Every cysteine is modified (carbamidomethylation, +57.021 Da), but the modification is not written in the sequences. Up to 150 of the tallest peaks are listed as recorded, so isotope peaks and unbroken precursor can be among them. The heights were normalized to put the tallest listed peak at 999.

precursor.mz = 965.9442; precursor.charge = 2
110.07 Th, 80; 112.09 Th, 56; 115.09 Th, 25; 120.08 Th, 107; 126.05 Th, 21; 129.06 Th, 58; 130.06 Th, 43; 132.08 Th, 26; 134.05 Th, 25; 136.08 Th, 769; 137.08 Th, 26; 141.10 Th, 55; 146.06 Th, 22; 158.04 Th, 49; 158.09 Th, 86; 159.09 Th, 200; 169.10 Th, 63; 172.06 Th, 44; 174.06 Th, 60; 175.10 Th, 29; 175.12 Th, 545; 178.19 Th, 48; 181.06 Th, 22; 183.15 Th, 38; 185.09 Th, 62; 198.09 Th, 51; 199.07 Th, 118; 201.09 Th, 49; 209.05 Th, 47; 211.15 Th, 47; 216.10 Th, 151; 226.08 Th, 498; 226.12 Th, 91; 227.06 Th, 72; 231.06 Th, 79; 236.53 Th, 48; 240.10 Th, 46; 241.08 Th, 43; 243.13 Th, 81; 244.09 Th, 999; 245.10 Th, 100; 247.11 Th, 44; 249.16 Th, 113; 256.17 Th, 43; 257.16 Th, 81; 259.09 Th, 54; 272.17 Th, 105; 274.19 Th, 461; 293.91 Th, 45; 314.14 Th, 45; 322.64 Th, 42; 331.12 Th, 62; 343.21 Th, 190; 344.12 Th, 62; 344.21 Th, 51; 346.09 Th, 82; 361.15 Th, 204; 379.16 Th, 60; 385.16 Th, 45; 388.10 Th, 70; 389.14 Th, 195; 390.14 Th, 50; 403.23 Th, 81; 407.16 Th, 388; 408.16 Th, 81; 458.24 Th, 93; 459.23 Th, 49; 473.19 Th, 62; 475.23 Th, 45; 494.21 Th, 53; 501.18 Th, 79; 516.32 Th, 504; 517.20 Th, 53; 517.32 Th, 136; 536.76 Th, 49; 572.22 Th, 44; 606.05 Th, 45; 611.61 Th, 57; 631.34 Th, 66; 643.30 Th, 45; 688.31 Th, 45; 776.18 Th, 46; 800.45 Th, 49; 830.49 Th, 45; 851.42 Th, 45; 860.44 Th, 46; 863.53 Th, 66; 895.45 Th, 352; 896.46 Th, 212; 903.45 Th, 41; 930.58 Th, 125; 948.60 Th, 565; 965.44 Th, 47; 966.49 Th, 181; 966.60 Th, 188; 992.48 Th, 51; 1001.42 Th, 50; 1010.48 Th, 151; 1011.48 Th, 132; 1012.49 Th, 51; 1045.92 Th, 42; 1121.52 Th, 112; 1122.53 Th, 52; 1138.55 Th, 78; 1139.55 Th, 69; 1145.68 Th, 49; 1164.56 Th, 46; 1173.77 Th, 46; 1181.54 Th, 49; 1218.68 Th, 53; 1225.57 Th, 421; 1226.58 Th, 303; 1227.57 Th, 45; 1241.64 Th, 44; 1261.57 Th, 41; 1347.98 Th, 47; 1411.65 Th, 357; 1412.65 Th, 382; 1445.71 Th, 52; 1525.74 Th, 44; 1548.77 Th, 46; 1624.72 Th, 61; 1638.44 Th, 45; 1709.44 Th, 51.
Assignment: ENYIWSQDYTDLEVR
Confidence: very high
Modifications: none; Molecular formula: C86H123N21O30; Monoisotopic mass: 1929.8745 Da; Precursor error: -0.3 ppm; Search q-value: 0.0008
Peak labels: 175.12: y1; 274.19: y2; 403.23: y3; 516.32: y4; 631.34: y5; 895.45: y7; 1010.48: y8; 1138.55: y9; 1225.57: y10; 1411.65: y11; 244.09: b2; 407.16: b3; 158.09: y1-NH3; 257.16: y2-NH3; 1121.52: y9-NH3; 226.08: b2-H2O; 227.06: b2-NH3; 389.14: b3-H2O; 688.31: b5-H2O; 216.10: a2; 379.16: a3; 243.13: int. LE; 331.12: int. SQD; 517.20: int. WSQD; 112.09: R-NH3 immonium; 136.08: Y immonium; 159.09: W immonium; 137.08: Y immonium iso1; 245.10: b2 iso1; 408.16: b3 iso1; 517.32: y4 iso1; 896.46: y7 iso1; 1139.55: y9 iso1; 1226.58: y10 iso1; 1227.57: y10 iso2; 1412.65: y11 iso1

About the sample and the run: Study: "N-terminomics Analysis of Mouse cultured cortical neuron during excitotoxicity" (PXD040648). Sample source (organism): Mus musculus. The sample: strain: C57BL/6; material: primary cortical neurons (embryonic, 7 days in vitro); medium: neurobasal medium with B27; extract: N-terminal peptide enrichment (TAILS); fraction: fraction 1. The peptides come from proteins digested with trypsin. MS/MS on LTQ Orbitrap, fragmentation by HCD.